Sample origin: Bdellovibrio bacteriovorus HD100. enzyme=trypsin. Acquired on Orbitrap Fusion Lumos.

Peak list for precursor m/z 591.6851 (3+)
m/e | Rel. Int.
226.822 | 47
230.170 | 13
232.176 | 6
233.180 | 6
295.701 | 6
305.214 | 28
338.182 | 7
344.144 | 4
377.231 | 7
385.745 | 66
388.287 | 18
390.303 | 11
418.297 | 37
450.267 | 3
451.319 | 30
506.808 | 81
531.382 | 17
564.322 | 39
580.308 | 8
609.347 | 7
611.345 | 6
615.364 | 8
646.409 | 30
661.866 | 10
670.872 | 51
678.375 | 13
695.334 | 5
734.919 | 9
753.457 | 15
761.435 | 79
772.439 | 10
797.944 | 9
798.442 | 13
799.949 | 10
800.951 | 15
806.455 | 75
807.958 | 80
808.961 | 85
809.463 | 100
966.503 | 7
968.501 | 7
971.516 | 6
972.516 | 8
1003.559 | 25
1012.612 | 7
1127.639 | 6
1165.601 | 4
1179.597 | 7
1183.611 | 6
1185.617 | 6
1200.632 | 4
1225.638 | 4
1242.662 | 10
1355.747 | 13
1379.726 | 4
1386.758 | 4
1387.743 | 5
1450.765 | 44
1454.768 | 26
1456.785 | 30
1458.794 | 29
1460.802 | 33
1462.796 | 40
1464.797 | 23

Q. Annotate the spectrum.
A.
ion	m/z
y1 +K(tmtpro)	451.319
y3 2+ +YR	385.745
y4 2+ +E	450.267
y5 +L	1012.612
y5 2+	506.808
y6 +D	1127.639
y6 2+	564.322
y7 +D	1242.662
y8 +I	1355.747
y8 2+	678.375
b1 +(tmtpro)-L	418.297
b2 +I	531.382
b3 +D	646.409
b4 +D	761.435
b6 +LE	1003.559
b8 2+ +YR	661.866
y2-NH3 2+	295.701
y3-NH3	753.457
y3-NH3 2+	377.231
y7-NH3	1225.638
a1	390.303
internal-IDD	344.144
cleaved tag	305.214

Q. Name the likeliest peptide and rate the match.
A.
#1 (tmtpro)-LIDDLEYRK(tmtpro): 99%